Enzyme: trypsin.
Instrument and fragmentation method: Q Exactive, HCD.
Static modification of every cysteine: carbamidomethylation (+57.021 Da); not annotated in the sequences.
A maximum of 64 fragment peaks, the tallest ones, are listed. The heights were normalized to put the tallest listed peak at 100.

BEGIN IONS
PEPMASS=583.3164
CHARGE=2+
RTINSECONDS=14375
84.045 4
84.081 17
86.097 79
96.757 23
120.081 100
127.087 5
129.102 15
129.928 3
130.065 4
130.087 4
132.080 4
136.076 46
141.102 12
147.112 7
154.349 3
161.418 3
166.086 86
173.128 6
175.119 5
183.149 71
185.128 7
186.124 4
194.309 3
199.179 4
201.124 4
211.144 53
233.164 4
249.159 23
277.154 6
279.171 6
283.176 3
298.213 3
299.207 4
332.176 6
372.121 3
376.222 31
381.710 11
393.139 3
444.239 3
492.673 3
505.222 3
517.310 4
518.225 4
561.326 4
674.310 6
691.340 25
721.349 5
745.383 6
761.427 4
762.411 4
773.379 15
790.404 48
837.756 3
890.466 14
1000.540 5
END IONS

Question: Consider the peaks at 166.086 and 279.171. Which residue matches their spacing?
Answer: The residue mass of leucine or isoleucine (L/I) is 113.084, which matches the gap of 113.085.

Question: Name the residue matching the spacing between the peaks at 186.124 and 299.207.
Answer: The residue mass of leucine or isoleucine (L/I) is 113.084, which matches the gap of 113.083.

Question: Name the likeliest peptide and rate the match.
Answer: GKIDNYVPIF, 99%

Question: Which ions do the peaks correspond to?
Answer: 84.081 is immonium K-NH3, 86.097 is immonium L/I, 120.081 is immonium F, 136.076 is immonium Y, 166.086 is y1, 183.149 is internal PI-CO, 186.124 is b2, 211.144 is internal PI, 279.171 is y2, 299.207 is b3, 376.222 is y3, 393.139 is internal DNY, 444.239 is b8++, 674.310 is b6-NH3, 691.340 is b6, 762.411 is a7, 773.379 is b7-NH3, 790.404 is b7, 1000.540 is b9

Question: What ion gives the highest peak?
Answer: The annotation at m/z 120.081 is immonium F, which stands for the immonium ion of phenylalanine.

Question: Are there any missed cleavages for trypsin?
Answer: 1, namely after K2.

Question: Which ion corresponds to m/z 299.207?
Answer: It is b3 at m/z 299.207: the first 3 residues (GKI), charge 1+.

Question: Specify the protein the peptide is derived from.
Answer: V-type proton ATPase subunit (TRIADDRAFT_37067, B3RJ29, Trichoplax adhaerens), residues 341 to 350.